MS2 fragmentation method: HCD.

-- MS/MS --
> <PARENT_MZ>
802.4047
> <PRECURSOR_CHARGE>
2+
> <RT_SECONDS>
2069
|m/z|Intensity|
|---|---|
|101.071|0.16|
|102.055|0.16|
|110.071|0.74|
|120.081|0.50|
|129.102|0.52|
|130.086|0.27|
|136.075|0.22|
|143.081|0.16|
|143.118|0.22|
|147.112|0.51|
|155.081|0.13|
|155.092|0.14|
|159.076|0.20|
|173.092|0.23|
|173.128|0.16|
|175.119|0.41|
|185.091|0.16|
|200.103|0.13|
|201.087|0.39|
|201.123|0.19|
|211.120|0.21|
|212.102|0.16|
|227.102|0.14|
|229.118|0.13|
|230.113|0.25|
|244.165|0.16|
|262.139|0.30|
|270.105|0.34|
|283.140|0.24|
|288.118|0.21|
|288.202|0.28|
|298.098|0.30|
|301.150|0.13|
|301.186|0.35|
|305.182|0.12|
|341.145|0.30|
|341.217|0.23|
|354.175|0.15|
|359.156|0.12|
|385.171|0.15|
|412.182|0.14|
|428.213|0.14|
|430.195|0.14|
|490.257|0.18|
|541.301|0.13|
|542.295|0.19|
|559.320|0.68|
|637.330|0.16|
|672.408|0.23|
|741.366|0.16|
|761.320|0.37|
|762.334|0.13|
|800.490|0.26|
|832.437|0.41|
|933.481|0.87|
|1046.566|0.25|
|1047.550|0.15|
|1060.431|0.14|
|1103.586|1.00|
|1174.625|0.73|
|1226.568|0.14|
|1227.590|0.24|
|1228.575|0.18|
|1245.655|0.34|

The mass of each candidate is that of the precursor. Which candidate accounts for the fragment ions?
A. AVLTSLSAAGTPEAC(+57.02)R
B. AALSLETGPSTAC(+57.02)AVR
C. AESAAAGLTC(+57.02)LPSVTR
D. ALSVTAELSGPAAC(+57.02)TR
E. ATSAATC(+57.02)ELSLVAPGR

Chosen: C (AESAAAGLTC(+57.02)LPSVTR).

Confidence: 0.99
Fragment ions:
y10	1103.586
y8	933.481
y11	1174.625
y5	559.320
y1	175.119
y7	832.437
b2	201.087
y12	1245.655
b3-H2O	270.105
b4-H2O	341.145
int(SAA)	230.113
y9	1046.566
y6	672.408
a2	173.092
b3	288.118
int(SA)	159.076
int(VT)	201.123
y5-NH3	542.295
int(AA)	143.081
int(VT-CO)	173.128
int(SAA-H2O)	212.102
E immonium	102.055
int(PS)	185.091
b5-H2O	412.182
b5	430.195
int(SAAA)	301.150
int(AAG)	200.103
b4	359.156